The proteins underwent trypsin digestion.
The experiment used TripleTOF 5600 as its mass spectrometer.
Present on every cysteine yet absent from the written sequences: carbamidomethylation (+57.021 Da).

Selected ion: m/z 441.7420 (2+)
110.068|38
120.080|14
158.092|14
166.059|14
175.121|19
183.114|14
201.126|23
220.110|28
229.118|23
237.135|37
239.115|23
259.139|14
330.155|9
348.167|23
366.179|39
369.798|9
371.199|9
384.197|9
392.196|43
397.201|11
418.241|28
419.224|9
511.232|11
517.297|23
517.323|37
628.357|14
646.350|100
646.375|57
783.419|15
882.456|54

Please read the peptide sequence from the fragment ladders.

The neutral mass of the precursor (m/z 441.7420, 2+) is 881.469 Da.

y series from the C-terminal end, starting value H2O + H+ (19.018):
y1 175.121: +156.103 = R
y? 418.241: +243.120 = a gap (could be D + K, or G + W, or R + S, in either order)
y? 517.297: +99.056 = V
y? 646.350: +129.053 = E
y? 783.419: +137.069 = H
From the final y ion to the full peptide (MH+): 99.06 = V

Starting from a proton (1.007), the b series reads from the N-terminus:
b2 237.135: +236.128 = a gap (could be H + V, in either order)
b3 366.179: +129.044 = E

These singly charged ions give only part of the sequence: VHEV[243.120]R.

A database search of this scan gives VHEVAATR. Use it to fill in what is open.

- AAT: calculated 243.122, observed 243.120
The peptide's calculated mass is 881.472 Da.

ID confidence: high
Labelled peaks:
* 158.092 = y1-NH3
* 175.121 = y1
* 201.126 = internal EV-CO
* 229.118 = internal EV
* 237.135 = b2
* 259.139 = y2-NH3
* 348.167 = b3-H2O
* 366.179 = b3
* 371.199 = internal EVAA
* 392.196 = y7(2+)
* 418.241 = y4
* 517.297 = y5
* 628.357 = y6-H2O
* 646.350 = y6
* 783.419 = y7